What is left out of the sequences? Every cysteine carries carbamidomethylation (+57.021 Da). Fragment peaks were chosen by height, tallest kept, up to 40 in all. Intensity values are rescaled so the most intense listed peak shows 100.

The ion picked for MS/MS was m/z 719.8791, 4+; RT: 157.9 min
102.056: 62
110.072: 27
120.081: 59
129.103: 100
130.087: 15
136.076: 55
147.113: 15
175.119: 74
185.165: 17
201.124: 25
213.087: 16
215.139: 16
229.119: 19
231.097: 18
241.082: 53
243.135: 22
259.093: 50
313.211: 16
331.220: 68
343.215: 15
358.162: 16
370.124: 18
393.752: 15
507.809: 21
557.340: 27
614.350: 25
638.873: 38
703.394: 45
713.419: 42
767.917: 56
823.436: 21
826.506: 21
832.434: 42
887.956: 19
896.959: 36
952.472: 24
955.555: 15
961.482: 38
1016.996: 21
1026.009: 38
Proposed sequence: KKVEEVLEEEEEEYVVEKVLDRR - 0.99
Modifications: none | Molecular formula: C125H206N32O45 | Monoisotopic mass: 2875.4815 Da | Precursor mass error: +2.0 ppm | Share of listed intensity explained: 86% | Backbone bonds with an ion: 15 of 22 | Source protein: Chromobox protein homolog 1 (CBX1, P83916) | Location: 8-30 | Residues the ladder does not order: V3-E5, V16-E17, K18-D21
Matched peaks:
y1: 175.119
y2: 331.220
y6 2+: 393.752
y8 2+: 507.809
y9 2+: 557.340
y10 2+: 638.873
y11 2+: 703.394
y12 2+: 767.917
y13 2+: 832.434
y14 2+: 896.959
y15 2+: 961.482
y16 2+: 1026.009
b2 2+: 129.103
b5: 614.350
b6: 713.419
b7: 826.506
b8: 955.555
y2-H2O: 313.211
y13-H2O 2+: 823.436
y14-H2O 2+: 887.956
y15-H2O 2+: 952.472
y16-H2O 2+: 1016.996
int. VE-CO: 201.124
int. LE-CO: 215.139
int. VE: 229.119
int. EE-CO: 231.097
int. EE-H2O: 241.082
int. LE: 243.135
int. EE: 259.093
int. VEE: 358.162
E immonium: 102.056
Y immonium: 136.076

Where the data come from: The sample was taken from Homo sapiens. Recorded for this sample: material: peripheral blood mononuclear cells; treatment: untreated control; extract: cytoplasmic proteins; method: LC-MS/MS, Q Exactive. The proteins were cleaved with trypsin. Fragmentation was done with HCD.